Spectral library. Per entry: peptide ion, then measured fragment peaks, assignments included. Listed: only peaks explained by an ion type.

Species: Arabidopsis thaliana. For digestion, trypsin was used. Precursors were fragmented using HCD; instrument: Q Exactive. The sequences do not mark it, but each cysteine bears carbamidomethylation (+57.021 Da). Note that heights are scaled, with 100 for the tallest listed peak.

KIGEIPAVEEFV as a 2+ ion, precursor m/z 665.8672
102.055	18	immonium E
118.086	13	y1+
120.081	100	immonium F
265.156	29	y2+
268.166	7	int. PAV
358.160	5	int. VEE
397.211	9	int. GEIP
428.250	3	b4+
513.338	14	a5+
526.254	12	int. PAVEE
541.336	27	b5+
709.426	20	b7+
808.495	20	b8+
937.539	17	b9+
1038.587	3	a10+
1066.577	21	b10+
How sure: confident, 99%

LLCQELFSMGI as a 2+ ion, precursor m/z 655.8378
104.053	54	immonium M
120.081	63	immonium F
132.102	44	y1+
133.043	15	immonium C(cam)
171.113	9	y2-H2O+
189.124	100	y2+
199.181	20	a2+
227.176	13	b2+
276.102	13	int. SMG
320.165	24	y3+
348.192	5	int. LFS
371.193	18	int. QEL
387.207	12	b3+
402.180	8	int. LCQ
418.140	45	int. CQE
515.267	8	b4+
531.224	38	int. LCQE
616.313	9	a5+
627.282	8	b5-NH3+
644.310	43	b5+
757.393	24	b6+
How sure: probable, 90%